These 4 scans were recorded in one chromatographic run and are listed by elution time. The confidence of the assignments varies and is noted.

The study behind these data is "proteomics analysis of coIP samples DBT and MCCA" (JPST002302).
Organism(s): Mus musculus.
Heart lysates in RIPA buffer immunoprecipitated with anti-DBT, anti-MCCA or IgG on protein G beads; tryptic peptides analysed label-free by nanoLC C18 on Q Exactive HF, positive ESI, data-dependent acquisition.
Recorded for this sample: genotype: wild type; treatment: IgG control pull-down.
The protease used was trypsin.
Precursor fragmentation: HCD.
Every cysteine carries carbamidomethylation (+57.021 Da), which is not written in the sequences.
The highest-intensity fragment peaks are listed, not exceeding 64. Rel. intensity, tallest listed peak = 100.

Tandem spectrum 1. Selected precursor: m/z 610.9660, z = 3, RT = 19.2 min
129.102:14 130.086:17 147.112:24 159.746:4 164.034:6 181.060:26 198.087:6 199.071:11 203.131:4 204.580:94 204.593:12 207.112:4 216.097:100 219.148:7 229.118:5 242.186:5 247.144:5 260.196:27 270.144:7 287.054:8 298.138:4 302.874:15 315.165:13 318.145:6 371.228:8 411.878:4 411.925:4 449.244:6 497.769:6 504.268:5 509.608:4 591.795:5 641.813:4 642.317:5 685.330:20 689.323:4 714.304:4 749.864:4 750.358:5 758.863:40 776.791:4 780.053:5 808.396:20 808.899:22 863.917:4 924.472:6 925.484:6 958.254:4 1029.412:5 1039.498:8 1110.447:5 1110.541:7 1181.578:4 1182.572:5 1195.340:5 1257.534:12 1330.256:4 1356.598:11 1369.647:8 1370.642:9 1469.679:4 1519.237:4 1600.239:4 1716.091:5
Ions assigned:
| m/z | ion |
|---|---|
| 147.112 | y1 |
| 260.196 | y2 |
| 924.472 | y8 |
| 1039.498 | y9 |
| 1110.541 | y10 |
| 1181.578 | y11 |
| 641.813 | y12^2+ |
| 1369.647 | y13 |
| 685.330 | y13^2+ |
| 758.863 | y14^2+ |
| 808.396 | y15^2+ |
| 216.097 | b2 |
| 315.165 | b3 |
| 129.102 | y1-H2O |
| 130.086 | y1-NH3 |
| 242.186 | y2-H2O |
| 749.864 | y14-H2O^2+ |
| 750.358 | y14-NH3^2+ |
| 863.917 | y16-NH3^2+ |
| 198.087 | b2-H2O |
| 199.071 | b2-NH3 |
| 298.138 | b3-NH3 |
| 219.148 | int. VF-CO |
| 247.144 | int. VF |
| 642.317 | y12^2+ 13C |
| 808.899 | y15^2+ 13C |
| 925.484 | y8 13C |
| 1182.572 | y11 13C |
| 1370.642 | y13 13C |
Potential peptides:
1. SQVFSTAADGQTQVEIK with a sodium ion in place of a proton (+21.982 Da) (unlocalised) [90%]
Observed mass: 1829.876 Da

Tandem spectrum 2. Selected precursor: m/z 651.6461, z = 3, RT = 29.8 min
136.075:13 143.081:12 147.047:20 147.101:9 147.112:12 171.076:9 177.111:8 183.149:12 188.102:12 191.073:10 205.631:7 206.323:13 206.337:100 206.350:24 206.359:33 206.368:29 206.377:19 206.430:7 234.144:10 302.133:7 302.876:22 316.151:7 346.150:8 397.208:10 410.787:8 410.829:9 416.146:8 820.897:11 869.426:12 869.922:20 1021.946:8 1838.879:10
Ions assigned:
| m/z | ion |
|---|---|
| 147.112 | y1 |
| 234.144 | y2 |
| 397.208 | y3 |
| 820.897 | y14^2+ |
| 869.426 | y15^2+ |
| 1838.879 | y16 |
| 188.102 | a2 |
| 136.075 | imm Y |
| 869.922 | y15^2+ 13C |
Potential peptides:
1. NTPPILDSDGTYFLYSK, carrying a sodium ion in place of a proton (+21.982 Da) at an undetermined site [40%]
Observed mass: 1951.916 Da

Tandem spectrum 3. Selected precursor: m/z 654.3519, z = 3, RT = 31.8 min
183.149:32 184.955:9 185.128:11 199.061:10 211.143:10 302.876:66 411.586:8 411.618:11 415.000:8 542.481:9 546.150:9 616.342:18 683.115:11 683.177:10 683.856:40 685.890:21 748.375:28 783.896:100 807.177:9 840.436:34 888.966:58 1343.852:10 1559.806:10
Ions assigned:
| m/z | ion |
|---|---|
| 683.856 | y12^2+ |
| 748.375 | y13^2+ |
| 783.896 | y14^2+ |
| 840.436 | y15^2+ |
| 888.966 | y16^2+ |
| 185.128 | b2 |
| 183.149 | int. PL-CO |
| 211.143 | int. PL |
Potential peptides:
1. IAPLAEGALPYNLAELQR plus a sodium ion in place of a proton (+21.982 Da), site not determined [40%]
Observed mass: 1960.034 Da

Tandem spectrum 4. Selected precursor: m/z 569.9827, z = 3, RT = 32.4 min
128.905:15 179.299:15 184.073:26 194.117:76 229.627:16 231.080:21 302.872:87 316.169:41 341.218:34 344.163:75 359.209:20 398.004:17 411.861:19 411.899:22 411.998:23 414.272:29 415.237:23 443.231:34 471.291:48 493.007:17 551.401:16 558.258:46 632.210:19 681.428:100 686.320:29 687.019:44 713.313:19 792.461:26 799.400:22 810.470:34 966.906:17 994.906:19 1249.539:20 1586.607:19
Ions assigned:
| m/z | ion |
|---|---|
| 414.272 | y4 |
| 471.291 | y5 |
| 681.428 | y7 |
| 341.218 | y7^2+ |
| 810.470 | y8 |
| 231.080 | b2 |
| 344.163 | b3 |
| 443.231 | b4 |
| 558.258 | b5 |
| 686.320 | b6 |
| 799.400 | b7 |
| 792.461 | y8-H2O |
| 316.169 | a3 |
| 415.237 | a4 |
Potential peptides:
1. (+42.01)-MGLVDQLVEPLGPGIK [90%]
Molecular formula: C77H130N18O23S | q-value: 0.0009 | Observed mass: 1706.926 Da | Order not fixed by the main ion series: M1-G2, P10-L11, P13-K16